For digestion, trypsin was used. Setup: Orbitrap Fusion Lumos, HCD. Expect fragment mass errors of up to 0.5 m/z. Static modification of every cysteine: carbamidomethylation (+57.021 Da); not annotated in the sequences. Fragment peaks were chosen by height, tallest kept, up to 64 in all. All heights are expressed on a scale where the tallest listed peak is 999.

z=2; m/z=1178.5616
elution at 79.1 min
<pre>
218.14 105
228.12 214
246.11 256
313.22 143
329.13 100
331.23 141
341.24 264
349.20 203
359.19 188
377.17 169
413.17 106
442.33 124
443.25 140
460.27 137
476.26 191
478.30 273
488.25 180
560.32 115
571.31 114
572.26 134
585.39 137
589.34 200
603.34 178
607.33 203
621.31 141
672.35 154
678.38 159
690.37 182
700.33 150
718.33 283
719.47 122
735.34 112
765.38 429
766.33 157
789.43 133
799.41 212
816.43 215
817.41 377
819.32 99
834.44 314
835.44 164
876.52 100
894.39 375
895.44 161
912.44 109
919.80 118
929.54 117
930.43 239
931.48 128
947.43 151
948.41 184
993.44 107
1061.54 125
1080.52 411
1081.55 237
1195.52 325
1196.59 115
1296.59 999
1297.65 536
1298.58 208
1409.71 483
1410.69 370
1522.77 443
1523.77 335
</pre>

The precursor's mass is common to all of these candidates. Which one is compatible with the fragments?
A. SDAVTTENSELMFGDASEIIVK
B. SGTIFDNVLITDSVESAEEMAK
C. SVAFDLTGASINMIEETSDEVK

Candidate B, SGTIFDNVLITDSVESAEEMAK.

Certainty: 0.99
Annotation:
218.14: y2 or a3
228.12: b3-H2O
246.11: b3
331.23: a4 or y3-H2O
341.24: b4-H2O
349.20: y3
359.19: b4
460.27: y4-H2O
478.30: y4
488.25: b5-H2O
589.34: y5-H2O or y11-H2O²⁺
603.34: b6-H2O
607.33: y5
621.31: b6
678.38: y6
718.33: b7-NH3
719.47: b7-NH3 13C
735.34: b7
765.38: y7
766.33: y7 13C
816.43: b8-H2O
817.41: b8-NH3
834.44: b8
835.44: b8 13C
894.39: y8
895.44: y8 13C
929.54: b9-H2O
930.43: b9-NH3
931.48: b9-NH3 13C
947.43: b9
993.44: y9
1080.52: y10
1081.55: y10 13C
1195.52: y11
1196.59: y11 13C
1296.59: y12
1297.65: y12 13C
1409.71: y13
1410.69: y13 13C
1522.77: y14
1523.77: y14 13C